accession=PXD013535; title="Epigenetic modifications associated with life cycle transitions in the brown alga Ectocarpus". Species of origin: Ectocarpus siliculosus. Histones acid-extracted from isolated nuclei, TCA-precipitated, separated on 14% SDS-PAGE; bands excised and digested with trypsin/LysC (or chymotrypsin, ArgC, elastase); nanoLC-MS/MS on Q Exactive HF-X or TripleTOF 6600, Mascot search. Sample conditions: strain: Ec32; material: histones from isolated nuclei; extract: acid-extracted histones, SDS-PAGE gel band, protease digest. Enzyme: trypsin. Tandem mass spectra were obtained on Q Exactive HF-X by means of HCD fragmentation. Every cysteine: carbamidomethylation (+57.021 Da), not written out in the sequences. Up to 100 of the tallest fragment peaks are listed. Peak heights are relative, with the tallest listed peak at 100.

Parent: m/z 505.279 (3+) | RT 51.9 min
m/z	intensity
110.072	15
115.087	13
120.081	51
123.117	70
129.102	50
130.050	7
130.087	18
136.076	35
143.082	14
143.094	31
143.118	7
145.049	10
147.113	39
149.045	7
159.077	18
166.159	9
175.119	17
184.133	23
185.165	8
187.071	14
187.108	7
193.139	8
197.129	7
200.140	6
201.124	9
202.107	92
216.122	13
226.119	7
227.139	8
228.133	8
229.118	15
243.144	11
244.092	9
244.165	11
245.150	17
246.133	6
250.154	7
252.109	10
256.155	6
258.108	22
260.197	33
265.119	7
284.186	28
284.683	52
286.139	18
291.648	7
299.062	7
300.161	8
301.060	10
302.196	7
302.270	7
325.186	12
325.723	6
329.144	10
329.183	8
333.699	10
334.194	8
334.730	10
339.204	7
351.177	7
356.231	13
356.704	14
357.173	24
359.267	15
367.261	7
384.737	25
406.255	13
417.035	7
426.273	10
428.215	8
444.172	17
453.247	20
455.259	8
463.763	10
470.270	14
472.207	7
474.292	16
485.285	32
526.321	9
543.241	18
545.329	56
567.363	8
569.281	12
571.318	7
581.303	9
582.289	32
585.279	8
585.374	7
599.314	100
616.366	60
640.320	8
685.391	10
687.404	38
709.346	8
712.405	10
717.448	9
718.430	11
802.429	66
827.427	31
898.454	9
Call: KNLNELDAAADVIK, probability 0.99
PTMs: none; Monoisotopic mass: 1512.8148 Da; Source protein: Uncharacterized protein (Esi_0189_0025, D7FPF1); Location: 85-98; Organism: Ectocarpus siliculosus; Neutral mass: 1512.815 Da
Fragment matches: y1-18 at 129.102; y1-17 at 130.087; y1 at 147.113; b2-17 at 226.119; b2 at 243.144; internal-DAA at 258.108; y2 at 260.197; internal-ADV at 286.139; b5-17^2 at 291.648; b5^2 at 300.161; internal-DAAA at 329.144; b3-17 at 339.204; b3 at 356.231; b6^2 at 356.704; y3 at 359.267; b4-17 at 453.247; b4 at 470.270; internal-NELD at 472.207; y4 at 474.292; y5 at 545.329; b11-18^2 at 569.281; a5 at 571.318; b5-18 at 581.303; b5-17 at 582.289; b5 at 599.314; y6 at 616.366; y7 at 687.404; b6 at 712.405; y8 at 802.429; b7 at 827.427; b8 at 898.454